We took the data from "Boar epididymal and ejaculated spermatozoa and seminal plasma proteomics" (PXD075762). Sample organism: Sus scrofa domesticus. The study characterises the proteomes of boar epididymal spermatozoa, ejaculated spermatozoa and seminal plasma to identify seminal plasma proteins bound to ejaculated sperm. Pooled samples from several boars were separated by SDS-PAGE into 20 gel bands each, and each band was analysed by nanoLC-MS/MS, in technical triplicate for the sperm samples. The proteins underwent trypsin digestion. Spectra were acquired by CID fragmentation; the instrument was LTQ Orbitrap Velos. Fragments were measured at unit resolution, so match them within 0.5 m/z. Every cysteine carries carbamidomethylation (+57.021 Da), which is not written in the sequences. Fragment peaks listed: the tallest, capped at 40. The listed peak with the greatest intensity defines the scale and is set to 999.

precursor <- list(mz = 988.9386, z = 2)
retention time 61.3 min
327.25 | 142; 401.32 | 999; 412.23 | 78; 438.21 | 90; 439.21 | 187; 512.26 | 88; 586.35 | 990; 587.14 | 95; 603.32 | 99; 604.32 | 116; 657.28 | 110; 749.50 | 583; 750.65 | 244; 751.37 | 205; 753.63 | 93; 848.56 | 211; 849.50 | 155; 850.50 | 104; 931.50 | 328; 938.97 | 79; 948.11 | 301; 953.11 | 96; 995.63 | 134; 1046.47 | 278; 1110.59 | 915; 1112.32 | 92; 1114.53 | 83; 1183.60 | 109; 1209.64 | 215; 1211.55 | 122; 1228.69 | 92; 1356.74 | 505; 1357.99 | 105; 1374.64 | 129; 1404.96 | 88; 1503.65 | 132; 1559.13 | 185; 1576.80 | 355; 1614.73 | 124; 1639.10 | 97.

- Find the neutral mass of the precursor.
  Neutral mass: 1975.863 Da; formula: (m/z − 1.00728) × 2.

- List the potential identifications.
  1. QESEFFVDM[Oxidation]VYGQPER	0.99

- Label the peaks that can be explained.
  - y3, 401.32
- y5, 586.35
- y9, 1110.59
- y6, 749.50
- y11, 1356.74
- b13, 1576.80
- y6 isotope, 750.65
- y10, 1209.64
- y7, 848.56
- b6-NH3, 751.37
- b3-H2O, 327.25
- y8, 995.63
- y12, 1503.65
- b11-NH3, 1374.64
- b10-NH3, 1211.55
- b5-NH3, 604.32
- b5-H2O, 603.32
- b10, 1228.69
- y4-NH3, 512.26

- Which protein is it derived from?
  Polycystin family receptor for egg jelly (A0A8D0Z542), residues 2218 to 2233; the same sequence is also encoded elsewhere (other genes: 8).

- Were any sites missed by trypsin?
  Missed sites: 0.

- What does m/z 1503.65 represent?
  m/z 1503.65, ion y12, the last 12 residues (FFVDMVYGQPER), charge 1+.

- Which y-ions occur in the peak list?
  y3, y5, y6, y7, y8, y9, y10, y11 and y12.